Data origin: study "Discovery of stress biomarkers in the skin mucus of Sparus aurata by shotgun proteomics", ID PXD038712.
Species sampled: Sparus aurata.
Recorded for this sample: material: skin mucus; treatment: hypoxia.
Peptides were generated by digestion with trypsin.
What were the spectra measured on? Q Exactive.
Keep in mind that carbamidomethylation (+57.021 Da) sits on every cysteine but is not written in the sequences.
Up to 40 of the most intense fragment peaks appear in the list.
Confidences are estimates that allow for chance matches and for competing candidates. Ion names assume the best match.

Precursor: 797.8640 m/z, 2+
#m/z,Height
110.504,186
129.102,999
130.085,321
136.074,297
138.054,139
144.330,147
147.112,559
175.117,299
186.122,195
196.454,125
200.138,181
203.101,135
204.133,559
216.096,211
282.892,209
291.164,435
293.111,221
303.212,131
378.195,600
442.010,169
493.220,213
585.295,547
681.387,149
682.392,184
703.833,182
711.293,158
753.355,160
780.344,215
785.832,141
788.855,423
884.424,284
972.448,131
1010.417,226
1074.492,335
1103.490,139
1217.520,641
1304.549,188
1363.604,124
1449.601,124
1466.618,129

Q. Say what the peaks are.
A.
- y1, 147.112
- y2, 204.133
- y3, 291.164
- y4, 378.195
- y5, 493.220
- y7, 711.293
- y10, 1010.417
- b5, 585.295
- b8, 884.424
- b11, 1217.520
- b12, 1304.549
- y1-H2O, 129.102
- y1-NH3, 130.085
- y2-H2O, 186.122
- precursor-H2O 2+, 788.855

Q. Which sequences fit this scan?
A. LGREEPAMSMDSSGK
Match probability: 99%

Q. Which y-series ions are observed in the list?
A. y1, y2, y3, y4, y5, y7 and y10.

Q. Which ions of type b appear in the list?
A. b5, b8, b11 and b12.

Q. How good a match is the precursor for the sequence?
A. Theory gives m/z 797.8636; the error is then +0.5 ppm.

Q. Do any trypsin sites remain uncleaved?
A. 1 (after R3).